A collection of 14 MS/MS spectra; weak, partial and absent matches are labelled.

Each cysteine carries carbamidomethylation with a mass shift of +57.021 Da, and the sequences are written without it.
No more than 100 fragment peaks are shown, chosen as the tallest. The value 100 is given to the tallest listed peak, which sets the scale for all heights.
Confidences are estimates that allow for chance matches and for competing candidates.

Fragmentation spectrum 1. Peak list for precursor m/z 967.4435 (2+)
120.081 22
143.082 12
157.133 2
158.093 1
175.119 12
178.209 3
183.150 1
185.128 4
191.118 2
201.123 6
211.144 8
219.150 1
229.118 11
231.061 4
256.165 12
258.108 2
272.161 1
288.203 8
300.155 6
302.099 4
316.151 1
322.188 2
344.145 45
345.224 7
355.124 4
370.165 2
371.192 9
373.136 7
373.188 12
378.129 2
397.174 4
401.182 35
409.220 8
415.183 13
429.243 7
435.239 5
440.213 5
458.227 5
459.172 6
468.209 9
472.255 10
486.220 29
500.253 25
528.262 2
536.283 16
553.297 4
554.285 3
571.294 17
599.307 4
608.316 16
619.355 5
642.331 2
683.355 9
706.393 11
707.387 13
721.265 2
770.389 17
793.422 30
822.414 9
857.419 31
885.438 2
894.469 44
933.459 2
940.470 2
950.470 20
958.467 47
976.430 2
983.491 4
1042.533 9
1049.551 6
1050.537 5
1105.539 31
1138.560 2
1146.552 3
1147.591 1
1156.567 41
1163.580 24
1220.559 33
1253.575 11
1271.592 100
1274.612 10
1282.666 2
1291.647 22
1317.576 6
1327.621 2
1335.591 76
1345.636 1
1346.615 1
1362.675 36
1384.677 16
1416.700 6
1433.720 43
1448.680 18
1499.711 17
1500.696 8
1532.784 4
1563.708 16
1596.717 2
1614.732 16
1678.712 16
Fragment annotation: y1 (175.12); y2 (288.20); y3 (435.24); y4 (536.28); y5 (683.36); y6 (770.39); y7 (857.42); y8 (958.47); y9 (1105.54); y10 (1220.56); y11 (1335.59); y12 (1448.68); y13 (1563.71); y14 (1678.71); b2 (143.08); b3 (256.17); b4 (371.19); b5 (486.22); b6 (599.31); b9 (976.43); y1-NH3 (158.09); y5-CH4SO (619.36); y6-CH4SO (706.39); y7-CH4SO (793.42); y8-CH4SO (894.47); y10-CH4SO (1156.57); y11-CH4SO (1271.59); y11-H2O (1317.58); y12-CH4SO (1384.68); y13-CH4SO (1499.71); y14-CH4SO (1614.73); b5-H2O (468.21); a5 (458.23); internal ALD (300.16); internal LDD (344.15); internal DDF (378.13); internal ALDD (415.18); internal DDID (459.17); imm F (120.08)
Candidates:
1. AALDDIDDFTSSFTM[Oxidation]IR	99%
Theoretical neutral mass: 1932.8775 Da; Matched intensity: 63%; Bonds covered: 15 of 16; Neutral mass: 1932.872 Da

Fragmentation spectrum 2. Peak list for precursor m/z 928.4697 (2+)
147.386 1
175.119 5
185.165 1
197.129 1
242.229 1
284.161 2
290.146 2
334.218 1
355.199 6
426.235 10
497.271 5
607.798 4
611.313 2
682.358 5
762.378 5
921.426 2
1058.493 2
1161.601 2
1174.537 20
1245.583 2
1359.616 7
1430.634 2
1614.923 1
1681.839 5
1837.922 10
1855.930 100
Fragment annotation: y1 (175.12); y2 (290.15); y7 (921.43); y8 (1058.49); y9^2 (607.80); b10 (1161.60); a2 (185.17); parent (1855.93)
Candidates:
1. VIVQSDRHPEYLEDR	90%
Theoretical neutral mass: 1854.9224 Da; Matched intensity: 58%; Bonds covered: 6 of 14; Neutral mass: 1854.925 Da

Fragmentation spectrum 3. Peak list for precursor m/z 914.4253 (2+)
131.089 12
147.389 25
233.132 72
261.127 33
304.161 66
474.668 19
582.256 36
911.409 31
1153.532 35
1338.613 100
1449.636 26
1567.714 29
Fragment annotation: y2 (304.16); y4 (582.26); y7 (911.41); y9 (1153.53); y11 (1338.61); y13 (1567.71); b2 (261.13); y12-NH3 (1449.64); a2 (233.13)
Candidates:
1. M[Oxidation]ITQGQELTIDYDER	90%
Theoretical neutral mass: 1826.8356 Da; Matched intensity: 88%; Bonds covered: 6 of 14; Neutral mass: 1826.836 Da

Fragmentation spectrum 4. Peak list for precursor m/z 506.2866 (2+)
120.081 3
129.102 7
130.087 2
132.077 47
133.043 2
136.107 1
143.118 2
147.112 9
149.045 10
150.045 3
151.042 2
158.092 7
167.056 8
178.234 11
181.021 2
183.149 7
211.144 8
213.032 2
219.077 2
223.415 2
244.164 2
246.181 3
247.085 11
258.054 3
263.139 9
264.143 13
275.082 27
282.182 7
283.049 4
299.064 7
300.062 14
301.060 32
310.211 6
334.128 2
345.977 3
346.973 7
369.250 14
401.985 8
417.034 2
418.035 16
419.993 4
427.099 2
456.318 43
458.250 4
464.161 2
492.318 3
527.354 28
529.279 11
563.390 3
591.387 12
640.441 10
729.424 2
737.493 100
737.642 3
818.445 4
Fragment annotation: y1 (147.11); y2 (246.18); y4 (456.32); y5 (527.35); y6 (640.44); y7 (737.49); y7^2 (369.25); b2 (275.08); y1-H2O (129.10); y1-NH3 (130.09); b2-NH3 (258.05); a2 (247.09); internal PI-CO (183.15); internal PI (211.14); internal PIA (282.18); internal PLV (310.21); internal PIAPL (492.32); internal PIAPLV (591.39); imm C(cam) (133.04)
Candidates:
1. NCPIAPLVK	99%
Theoretical neutral mass: 1010.5583 Da; Matched intensity: 54%; Bonds covered: 6 of 8; Neutral mass: 1010.559 Da

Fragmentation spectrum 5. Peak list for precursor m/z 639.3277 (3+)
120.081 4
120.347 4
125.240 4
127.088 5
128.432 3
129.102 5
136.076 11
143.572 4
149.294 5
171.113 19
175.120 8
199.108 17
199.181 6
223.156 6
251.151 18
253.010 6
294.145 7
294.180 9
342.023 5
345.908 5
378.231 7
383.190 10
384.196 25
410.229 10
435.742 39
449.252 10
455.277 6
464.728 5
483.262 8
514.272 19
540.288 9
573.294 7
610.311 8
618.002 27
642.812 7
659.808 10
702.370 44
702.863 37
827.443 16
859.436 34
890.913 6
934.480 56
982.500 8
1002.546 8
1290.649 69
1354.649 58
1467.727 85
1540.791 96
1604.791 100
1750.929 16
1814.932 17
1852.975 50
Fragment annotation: y1 (175.12); y6^2 (410.23); y7 (934.48); y11 (1354.65); y12 (1467.73); y13 (1604.79); y14^2 (859.44); y14^3 (573.29); y15 (1814.93); b2 (199.11); b4 (449.25); b9 (982.50); y6-CH4SO^2 (378.23); y11-CH4SO (1290.65); y13-CH4SO (1540.79); y14-CH4SO^2 (827.44); y15-CH4SO (1750.93); b3-H2O (294.18); a2 (171.11); internal LH-CO (223.16); internal LH (251.15); imm Y (136.08)
Candidates:
1. TPLHLAAYDDRLEVM[Oxidation]R	99%
Theoretical neutral mass: 1914.9622 Da; Matched intensity: 64%; Bonds covered: 8 of 15; Neutral mass: 1914.961 Da

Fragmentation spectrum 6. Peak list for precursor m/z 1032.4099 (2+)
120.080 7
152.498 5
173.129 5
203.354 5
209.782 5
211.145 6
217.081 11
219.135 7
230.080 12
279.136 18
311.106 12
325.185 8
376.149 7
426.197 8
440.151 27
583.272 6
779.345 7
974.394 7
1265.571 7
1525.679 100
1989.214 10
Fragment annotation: y2 (219.14); b2 (311.11); b3 (440.15); b3-CH4SO (376.15)
Candidates:
1. YM[Oxidation]EMETEPLNEESMDTV	60%
Neutral mass: 2062.805 Da

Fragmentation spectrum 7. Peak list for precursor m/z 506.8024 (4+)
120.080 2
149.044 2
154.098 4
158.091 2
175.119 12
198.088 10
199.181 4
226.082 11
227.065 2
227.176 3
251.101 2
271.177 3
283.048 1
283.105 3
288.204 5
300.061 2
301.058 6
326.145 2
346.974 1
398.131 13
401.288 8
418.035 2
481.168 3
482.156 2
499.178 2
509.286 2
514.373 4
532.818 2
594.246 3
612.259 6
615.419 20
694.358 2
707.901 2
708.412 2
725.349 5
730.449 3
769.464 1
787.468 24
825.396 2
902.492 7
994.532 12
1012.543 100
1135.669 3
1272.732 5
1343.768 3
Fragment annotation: y1 (175.12); y11^2 (532.82); y12 (1135.67); y13 (1272.73); y14 (1343.77); y15^2 (707.90); b2 (227.18); y1-NH3 (158.09); a2 (199.18)
Candidates:
1. LLAALQAAHAALPAAAARPAR	90%
Theoretical neutral mass: 2023.1803 Da; Matched intensity: 11%; Bonds covered: 7 of 20; Neutral mass: 2023.180 Da

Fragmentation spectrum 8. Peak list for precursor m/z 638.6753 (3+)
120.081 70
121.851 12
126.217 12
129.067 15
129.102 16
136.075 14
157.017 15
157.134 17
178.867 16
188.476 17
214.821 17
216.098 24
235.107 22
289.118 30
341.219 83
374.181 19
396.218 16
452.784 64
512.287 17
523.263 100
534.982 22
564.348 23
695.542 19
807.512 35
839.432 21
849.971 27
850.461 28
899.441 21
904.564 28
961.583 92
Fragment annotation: y3 (341.22); y7 (807.51); y8 (904.56); y8^2 (452.78); y9 (961.58); y15^2 (849.97); b2 (216.10); y1-H2O (129.10); internal SF (235.11); internal PPLQK (564.35); imm F (120.08)
Candidates:
1. TNSFENLFGPPLQKPPK	90%
Theoretical neutral mass: 1913.0047 Da; Matched intensity: 53%; Bonds covered: 5 of 16; Neutral mass: 1913.004 Da

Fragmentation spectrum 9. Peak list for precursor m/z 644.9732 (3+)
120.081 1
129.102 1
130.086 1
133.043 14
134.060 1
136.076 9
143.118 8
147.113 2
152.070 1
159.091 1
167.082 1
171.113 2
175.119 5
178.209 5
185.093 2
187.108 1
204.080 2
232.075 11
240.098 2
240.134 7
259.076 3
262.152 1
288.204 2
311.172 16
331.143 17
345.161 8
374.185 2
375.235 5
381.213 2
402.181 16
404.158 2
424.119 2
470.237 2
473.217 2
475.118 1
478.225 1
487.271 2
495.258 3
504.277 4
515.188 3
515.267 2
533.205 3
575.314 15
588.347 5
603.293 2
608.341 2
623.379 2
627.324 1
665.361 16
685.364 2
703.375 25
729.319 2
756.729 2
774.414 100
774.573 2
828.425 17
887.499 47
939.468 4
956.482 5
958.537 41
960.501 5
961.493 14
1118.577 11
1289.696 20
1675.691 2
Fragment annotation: y1 (147.11); y3 (381.21); y4 (495.26); y5 (608.34); y6 (665.36); y7 (828.43); y8 (956.48); b4 (533.21); y1-H2O (129.10); y1-NH3 (130.09); y4-NH3 (478.23); y8-NH3^2 (470.24); b2-H2O (259.08); b4-H2O (515.19); b6-H2O (729.32); imm F (120.08); imm Y (136.08)
Candidates:
1. EM[Oxidation]QQLTTEQYGINSFK	90%
Theoretical neutral mass: 1931.8935 Da; Matched intensity: 14%; Bonds covered: 8 of 15; Neutral mass: 1931.898 Da

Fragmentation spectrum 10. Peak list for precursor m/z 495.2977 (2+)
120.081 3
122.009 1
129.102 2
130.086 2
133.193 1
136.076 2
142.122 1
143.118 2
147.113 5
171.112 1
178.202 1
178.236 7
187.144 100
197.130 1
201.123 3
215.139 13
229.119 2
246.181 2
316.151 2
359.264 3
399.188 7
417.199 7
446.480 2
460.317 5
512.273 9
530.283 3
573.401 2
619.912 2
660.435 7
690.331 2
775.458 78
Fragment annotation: y1 (147.11); y2 (246.18); y3 (359.26); y4 (460.32); y5 (573.40); y6 (660.44); y7 (775.46); b2 (215.14); b4 (417.20); b5 (530.28); y1-H2O (129.10); y1-NH3 (130.09); b2-H2O (197.13); b4-H2O (399.19); b5-H2O (512.27); a2 (187.14); internal SI (201.12); internal ID (229.12); internal IDS (316.15)
Candidates:
1. TIDSITLVK	99%
Theoretical neutral mass: 988.5805 Da; Matched intensity: 91%; Bonds covered: 7 of 8; Neutral mass: 988.581 Da

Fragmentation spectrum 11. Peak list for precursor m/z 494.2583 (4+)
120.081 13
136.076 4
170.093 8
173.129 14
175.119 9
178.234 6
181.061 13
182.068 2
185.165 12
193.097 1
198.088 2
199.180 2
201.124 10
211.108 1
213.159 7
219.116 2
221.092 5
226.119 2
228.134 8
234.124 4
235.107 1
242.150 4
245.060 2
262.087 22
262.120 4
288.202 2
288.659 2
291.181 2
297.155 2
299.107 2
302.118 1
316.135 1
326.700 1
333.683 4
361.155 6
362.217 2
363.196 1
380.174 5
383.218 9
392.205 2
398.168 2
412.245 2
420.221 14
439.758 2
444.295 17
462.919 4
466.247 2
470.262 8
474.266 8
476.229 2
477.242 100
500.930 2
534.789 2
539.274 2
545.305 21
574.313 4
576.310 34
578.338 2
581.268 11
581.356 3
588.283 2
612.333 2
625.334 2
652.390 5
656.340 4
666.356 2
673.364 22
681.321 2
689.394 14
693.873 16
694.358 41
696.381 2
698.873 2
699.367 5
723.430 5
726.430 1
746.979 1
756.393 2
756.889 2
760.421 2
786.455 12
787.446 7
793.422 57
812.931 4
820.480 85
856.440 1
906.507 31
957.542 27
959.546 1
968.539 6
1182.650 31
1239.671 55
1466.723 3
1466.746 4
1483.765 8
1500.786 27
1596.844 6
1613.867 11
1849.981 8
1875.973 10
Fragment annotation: y1 (175.12); y2 (288.20); y4 (444.30); y5 (581.36); y5^2 (291.18); y6 (652.39); y6^2 (326.70); y7 (723.43); y7^2 (362.22); y8 (820.48); y9 (957.54); y11 (1182.65); y12 (1239.67); y13^2 (693.87); y13^3 (462.92); y14 (1500.79); y14^3 (500.93); y15 (1613.87); b2 (262.09); b3 (361.16); b5 (588.28); y10-NH3^2 (534.79); y14-NH3 (1483.77); y15-NH3 (1596.84); b2-CH4SO (198.09); b2-NH3 (245.06); b3-CH4SO (297.16); b14-CH4SO (1466.72); imm F (120.08)
Candidates:
1. NM[Oxidation]VLNFGPQHPAAHGVLR	90%
2. NM[Oxidation]VINFGPQHPAAHGVLR	5%
I/L variants: identical fragment masses.
Theoretical neutral mass: 1973.0054 Da; Matched intensity: 38%; Bonds covered: 14 of 17; Neutral mass: 1973.004 Da

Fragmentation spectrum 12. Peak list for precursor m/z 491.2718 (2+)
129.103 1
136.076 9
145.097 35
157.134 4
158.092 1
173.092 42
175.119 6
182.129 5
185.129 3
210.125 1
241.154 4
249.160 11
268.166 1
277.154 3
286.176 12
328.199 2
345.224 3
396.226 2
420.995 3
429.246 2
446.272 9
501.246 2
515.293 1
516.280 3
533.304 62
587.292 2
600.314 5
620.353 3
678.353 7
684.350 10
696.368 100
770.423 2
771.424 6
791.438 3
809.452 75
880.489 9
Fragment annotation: y1 (175.12); y3 (345.22); y4 (446.27); y5 (533.30); y6 (696.37); y7 (809.45); y8 (880.49); b2 (173.09); b3 (286.18); y1-NH3 (158.09); y3-NH3 (328.20); y4-NH3 (429.25); y5-H2O (515.29); y5-NH3 (516.28); y6-H2O (678.35); y7-H2O (791.44); y7-H2O^2 (396.23); b3-H2O (268.17); a2 (145.10); internal AL-CO (157.13); internal AL (185.13); internal LY-CO (249.16); internal LY (277.15); imm Y (136.08)
Candidates:
1. TALYSTGLR	99%
Theoretical neutral mass: 980.5291 Da; Matched intensity: 90%; Bonds covered: 7 of 8; Neutral mass: 980.529 Da

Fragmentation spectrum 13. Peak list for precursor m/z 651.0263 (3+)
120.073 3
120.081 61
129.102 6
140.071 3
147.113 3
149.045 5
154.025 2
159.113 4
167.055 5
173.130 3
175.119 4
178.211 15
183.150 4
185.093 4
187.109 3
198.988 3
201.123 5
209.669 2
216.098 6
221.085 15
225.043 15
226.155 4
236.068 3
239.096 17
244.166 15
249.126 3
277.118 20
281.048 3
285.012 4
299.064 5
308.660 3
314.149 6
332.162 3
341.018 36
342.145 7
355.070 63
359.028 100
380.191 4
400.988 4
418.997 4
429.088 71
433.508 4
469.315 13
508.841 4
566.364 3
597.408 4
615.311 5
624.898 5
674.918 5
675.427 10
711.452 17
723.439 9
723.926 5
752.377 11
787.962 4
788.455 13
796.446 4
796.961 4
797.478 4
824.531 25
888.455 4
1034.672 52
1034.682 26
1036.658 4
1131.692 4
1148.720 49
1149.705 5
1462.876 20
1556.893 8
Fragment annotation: y1 (147.11); y2 (244.17); y4 (469.32); y5 (597.41); y6 (711.45); y7 (824.53); y9 (1034.67); y10 (1148.72); y12^2 (674.92); y13 (1462.88); y1-H2O (129.10); y2-H2O (226.16); y10-NH3 (1131.69); b3-H2O (342.15); a2 (185.09); a3 (332.16); internal PILNK (566.36); imm F (120.08)
Candidates:
1. [Gln->pyro-Glu]-QTFENTVNPILNKPKPK	99%
Theoretical neutral mass: 1950.0575 Da; Matched intensity: 34%; Bonds covered: 10 of 16; Neutral mass: 1950.057 Da

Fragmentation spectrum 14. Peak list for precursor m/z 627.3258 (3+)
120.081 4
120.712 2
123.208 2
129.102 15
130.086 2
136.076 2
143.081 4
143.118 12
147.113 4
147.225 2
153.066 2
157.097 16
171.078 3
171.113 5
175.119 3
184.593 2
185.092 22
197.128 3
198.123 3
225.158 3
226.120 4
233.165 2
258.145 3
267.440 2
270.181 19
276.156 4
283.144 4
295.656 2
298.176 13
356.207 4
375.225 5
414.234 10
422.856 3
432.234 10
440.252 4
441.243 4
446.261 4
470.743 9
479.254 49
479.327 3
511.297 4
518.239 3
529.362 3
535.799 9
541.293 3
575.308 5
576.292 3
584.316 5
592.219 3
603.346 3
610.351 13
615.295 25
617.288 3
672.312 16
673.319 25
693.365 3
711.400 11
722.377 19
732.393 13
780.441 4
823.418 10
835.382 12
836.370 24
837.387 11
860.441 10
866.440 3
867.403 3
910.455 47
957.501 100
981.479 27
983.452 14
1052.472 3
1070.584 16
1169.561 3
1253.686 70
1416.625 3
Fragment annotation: y1 (147.11); y2 (276.16); y3 (375.23); y4 (446.26); y5 (575.31); y6 (722.38); y7 (823.42); y8 (910.46); y9 (981.48); y11 (1169.56); b2 (171.11); b4 (414.23); b5 (511.30); b6 (610.35); b7 (711.40); b7^2 (356.21); y1-H2O (129.10); y1-NH3 (130.09); y2-H2O (258.15); y11-H2O^2 (576.29); b9-H2O^2 (441.24); a2 (143.12); internal PVT (298.18); internal VKDP (440.25); imm F (120.08)
Candidates:
1. AVKDPVTSTASTFEAVEK	99%
Theoretical neutral mass: 1878.9575 Da; Matched intensity: 30%; Bonds covered: 14 of 17; Neutral mass: 1878.956 Da

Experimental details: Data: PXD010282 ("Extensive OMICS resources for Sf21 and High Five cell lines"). Organisms in this study: Spodoptera frugiperda and Trichoplusia ni. The digestion used trypsin. Charge deconvolution was applied to those fragments whose charge was readable.